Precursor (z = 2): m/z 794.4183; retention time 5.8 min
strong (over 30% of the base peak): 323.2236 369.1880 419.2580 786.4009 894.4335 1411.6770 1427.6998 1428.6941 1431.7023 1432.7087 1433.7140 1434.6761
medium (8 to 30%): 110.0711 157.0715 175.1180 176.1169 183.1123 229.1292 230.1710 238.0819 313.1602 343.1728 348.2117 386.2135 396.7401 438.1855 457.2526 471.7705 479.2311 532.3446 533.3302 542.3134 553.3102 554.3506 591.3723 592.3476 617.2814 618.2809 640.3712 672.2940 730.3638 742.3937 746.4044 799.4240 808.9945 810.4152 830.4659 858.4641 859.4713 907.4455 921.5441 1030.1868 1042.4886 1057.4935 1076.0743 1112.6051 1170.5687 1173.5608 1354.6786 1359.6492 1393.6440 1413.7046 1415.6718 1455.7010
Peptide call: [+304.2071]-NIYYLC[+57.0215]APNR (prob. 99%)
Modifications: a TMTpro tag on the N-terminus and carbamidomethylation on C6 | Calculated mass: 1586.8200 Da | Precursor error: +1.3 ppm | Bond coverage: 7 of 9 | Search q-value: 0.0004 | Protein match: Heat shock protein 75 kDa, mitochondrial (TRAP1, Q12931) | Protein positions: 496-505 | Observed mass: 1586.822 Da
Peak labels: y1 (175.12); y3-NH3 (369.19); y3 (386.21); b1 (419.26); y4 (457.25); b2 (532.34); y5 (617.28); y6 (730.36); a4 (830.47); b4 (858.46); b4 M+1 (859.47); b9 (1413.70)

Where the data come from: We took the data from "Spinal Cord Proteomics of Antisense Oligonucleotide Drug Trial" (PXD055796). Organism(s): Homo sapiens. Sample conditions: run type: fraction series; material: spinal cord tissue; extract: high-pH reversed-phase peptide fraction; fraction: 05. The digesting enzyme was trypsin. The measurements used Orbitrap Astral as the mass spectrometer and HCD for fragmentation.